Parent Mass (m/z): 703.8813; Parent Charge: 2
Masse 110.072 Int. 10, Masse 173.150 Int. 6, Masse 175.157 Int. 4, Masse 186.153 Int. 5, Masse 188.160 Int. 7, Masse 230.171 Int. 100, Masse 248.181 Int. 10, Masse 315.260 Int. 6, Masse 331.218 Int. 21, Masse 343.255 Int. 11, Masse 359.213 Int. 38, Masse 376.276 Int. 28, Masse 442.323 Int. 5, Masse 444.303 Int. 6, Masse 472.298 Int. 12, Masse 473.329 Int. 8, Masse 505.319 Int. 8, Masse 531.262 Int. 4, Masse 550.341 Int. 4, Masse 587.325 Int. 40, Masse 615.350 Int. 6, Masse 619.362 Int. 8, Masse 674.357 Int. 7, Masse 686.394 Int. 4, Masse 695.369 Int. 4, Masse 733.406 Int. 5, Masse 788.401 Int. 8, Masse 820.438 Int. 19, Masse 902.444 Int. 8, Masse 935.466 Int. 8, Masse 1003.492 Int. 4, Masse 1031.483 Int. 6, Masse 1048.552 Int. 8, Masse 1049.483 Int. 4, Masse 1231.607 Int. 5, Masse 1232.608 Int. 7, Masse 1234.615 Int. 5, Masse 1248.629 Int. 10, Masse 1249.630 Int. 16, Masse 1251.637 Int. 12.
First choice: (tmt)-EN(deam)LSNNEK(tmt)
Assignment confidence: about even
Close rivals: (tmt)-ELN(deam)SNNEK(tmt) (less likely)
Neutral mass: 1405.748 Da
Peak assignments, taking the likeliest candidate: cleaved tag = 230.171; a1 = 331.218; b1 = 359.213; y1 = 376.276; y2 = 505.319; b3 = 587.325; y3 = 619.362; b4 = 674.357; precursor-NH3++ = 695.369; y4 = 733.406; b5 = 788.401; y5 = 820.438; b6 = 902.444; a7 = 1003.492; b7 = 1031.483; y7 = 1048.552

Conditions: Species sampled: Mus musculus. Sample details: strain: C57BL/6J; material: pancreatic islets.